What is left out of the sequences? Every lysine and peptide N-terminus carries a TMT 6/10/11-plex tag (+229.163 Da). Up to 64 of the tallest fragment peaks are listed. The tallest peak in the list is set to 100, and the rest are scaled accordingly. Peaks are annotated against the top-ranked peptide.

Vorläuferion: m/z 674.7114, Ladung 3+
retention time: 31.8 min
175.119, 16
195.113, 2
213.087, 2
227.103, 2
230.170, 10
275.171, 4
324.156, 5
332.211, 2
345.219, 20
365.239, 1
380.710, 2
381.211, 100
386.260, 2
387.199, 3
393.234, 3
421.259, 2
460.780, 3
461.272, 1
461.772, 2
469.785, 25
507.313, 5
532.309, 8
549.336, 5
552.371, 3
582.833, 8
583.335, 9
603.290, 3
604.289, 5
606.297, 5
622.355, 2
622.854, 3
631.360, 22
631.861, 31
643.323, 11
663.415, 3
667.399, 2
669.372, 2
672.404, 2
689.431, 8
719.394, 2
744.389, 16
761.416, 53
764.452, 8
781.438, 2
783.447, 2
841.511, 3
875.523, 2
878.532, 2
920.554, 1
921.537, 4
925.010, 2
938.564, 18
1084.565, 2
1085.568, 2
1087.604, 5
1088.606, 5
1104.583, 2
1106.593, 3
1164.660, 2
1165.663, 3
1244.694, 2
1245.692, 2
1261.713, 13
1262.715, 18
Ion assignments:
* 381.21 = b4++
* 761.42 = b4+
* 631.86 = y9++ isotope
* 469.79 = y6++
* 631.36 = y9++
* 938.56 = y6+
* 1262.72 = y9+ isotope
* 175.12 = y1+
* 744.39 = b4-NH3+
* 1261.71 = y9+
* 230.17 = whole tag
* 583.34 = y8++ isotope
* 532.31 = b2-NH3+
* 582.83 = y8++
* 764.45 = int. PPKPD
* 324.16 = int. PPE
* 549.34 = b2+
* 275.17 = b2++
* 921.54 = y6-NH3+
* 460.78 = y6-H2O++
* 841.51 = y5+
* 552.37 = int. PPK
* 387.20 = y3+
* 622.85 = y9-H2O++ isotope
* 393.23 = b1+
* 1165.66 = y8+ isotope
* 213.09 = int. PD
* 227.10 = int. PE
* 1245.69 = y9-NH3+ isotope
* 1244.69 = y9-NH3+
* 1085.57 = b7+ isotope
* 1164.66 = y8+
* 875.52 = int. PPEPPK
* 1084.57 = b7+
* 195.11 = int. PP
* 622.36 = y9-H2O++
* 421.26 = y5++
* 461.77 = y6-NH3++ isotope
* 667.40 = int. PKPD
* 461.27 = y6-NH3++
* 920.55 = y6-H2O+
* 365.24 = a1+
Candidate: YRPDPPEPPKPDR
Estimated confidence: 0.99
PTMs: only the fixed ones; Calculated mass: 2021.1100 Da; Share of listed intensity explained: 82%

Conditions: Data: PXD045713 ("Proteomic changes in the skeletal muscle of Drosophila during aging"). Taxonomy: Drosophila melanogaster. Recorded for this sample: run type: fraction series; strain: w1118; material: thorax (skeletal muscle), male; mixed conditions: age 1 week and 8 weeks; fraction: 12. The proteins underwent trypsin digestion. Fragmentation by HCD; spectra measured on Orbitrap Fusion.